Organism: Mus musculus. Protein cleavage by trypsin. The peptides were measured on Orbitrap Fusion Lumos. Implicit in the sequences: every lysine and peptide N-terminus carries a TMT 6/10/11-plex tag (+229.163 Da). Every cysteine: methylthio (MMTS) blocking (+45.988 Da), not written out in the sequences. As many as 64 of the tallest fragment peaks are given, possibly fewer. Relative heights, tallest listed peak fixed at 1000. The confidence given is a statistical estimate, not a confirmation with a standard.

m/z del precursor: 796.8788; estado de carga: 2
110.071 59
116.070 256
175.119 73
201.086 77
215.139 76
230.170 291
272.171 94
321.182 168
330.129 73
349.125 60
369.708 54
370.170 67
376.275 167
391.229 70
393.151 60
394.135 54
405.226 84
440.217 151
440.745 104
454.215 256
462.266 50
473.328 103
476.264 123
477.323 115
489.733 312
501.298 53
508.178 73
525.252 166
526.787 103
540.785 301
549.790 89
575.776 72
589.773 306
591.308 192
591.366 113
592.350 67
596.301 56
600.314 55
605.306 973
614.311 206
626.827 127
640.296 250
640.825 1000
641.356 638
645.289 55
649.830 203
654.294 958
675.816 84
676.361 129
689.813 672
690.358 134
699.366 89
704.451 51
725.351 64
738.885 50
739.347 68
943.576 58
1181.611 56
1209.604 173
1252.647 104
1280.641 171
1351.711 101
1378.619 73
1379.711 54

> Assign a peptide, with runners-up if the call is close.
DRAS[Phospho]PAAAEEAVP
Chance of being right: 99%
Close rivals: -

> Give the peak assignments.
116.070 [y1+], 215.139 [y2+], 501.298 [b2+], 454.215 [b6++], 489.733 [b7++], 525.252 [b8++], 589.773 [b9++], 654.294 [b10++], 1378.619 [b11+], 689.813 [b11++], 641.356 [b4-H3PO4+], 405.226 [b6-H3PO4++], 440.745 [b7-H3PO4++], 476.264 [b8-H3PO4++], 540.785 [b9-H3PO4++], 1209.604 [b10-H3PO4+], 605.306 [b10-H3PO4++], 645.289 [b10-H2O++], 1280.641 [b11-H3PO4+], 640.825 [b11-H3PO4++], 1379.711 [b12-H3PO4+], 690.358 [b12-H3PO4++], 201.086 [internal AE], 330.129 [internal AEE], 440.217 [internal PAAAE], 230.170 [intact tag]

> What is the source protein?
Synaptopodin (Synpo, Q8CC35), residues 669 to 681.

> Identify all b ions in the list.
b2, b6, b7, b8, b9, b10 and b11.